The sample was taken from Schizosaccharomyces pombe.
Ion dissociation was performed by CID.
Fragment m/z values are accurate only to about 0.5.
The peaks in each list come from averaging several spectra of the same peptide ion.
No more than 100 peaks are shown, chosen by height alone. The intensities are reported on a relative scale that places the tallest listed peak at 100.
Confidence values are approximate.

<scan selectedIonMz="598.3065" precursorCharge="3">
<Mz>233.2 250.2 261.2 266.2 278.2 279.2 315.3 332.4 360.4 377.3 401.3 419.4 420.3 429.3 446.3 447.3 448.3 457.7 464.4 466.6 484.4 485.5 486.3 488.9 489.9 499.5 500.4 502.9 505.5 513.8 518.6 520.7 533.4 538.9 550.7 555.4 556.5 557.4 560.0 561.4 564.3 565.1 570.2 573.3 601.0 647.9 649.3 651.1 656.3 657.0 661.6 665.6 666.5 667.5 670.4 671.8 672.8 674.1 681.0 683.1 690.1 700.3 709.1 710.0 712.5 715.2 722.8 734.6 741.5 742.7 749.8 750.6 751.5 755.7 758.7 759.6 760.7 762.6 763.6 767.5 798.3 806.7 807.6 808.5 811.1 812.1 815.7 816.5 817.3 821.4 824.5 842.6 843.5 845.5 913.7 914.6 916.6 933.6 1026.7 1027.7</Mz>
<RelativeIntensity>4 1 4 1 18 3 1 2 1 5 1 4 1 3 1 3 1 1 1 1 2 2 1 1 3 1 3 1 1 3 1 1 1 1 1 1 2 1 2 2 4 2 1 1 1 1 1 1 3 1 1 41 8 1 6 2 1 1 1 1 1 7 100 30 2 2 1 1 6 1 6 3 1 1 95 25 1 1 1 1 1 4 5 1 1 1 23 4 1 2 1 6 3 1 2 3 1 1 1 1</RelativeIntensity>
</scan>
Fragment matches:
y5 670.4
y6 741.5
y7 842.6
y8 913.7
y9^2+ 513.8
y12^2+ 665.6
y13^2+ 709.1
y14^2+ 758.7
y15^2+ 815.7
b2 278.2
b3 377.3
b2-NH3 261.2
b4-NH3 447.3
b4-NH3 isotope 448.3
y7 isotope 843.5
Peptide: YNVSMATLATAWSLHK
Match confidence: 99%
PTMs: none | Chemical formula: C81H125N21O23S | Calculated mass: 1791.8978 Da | Share of listed intensity explained: 61%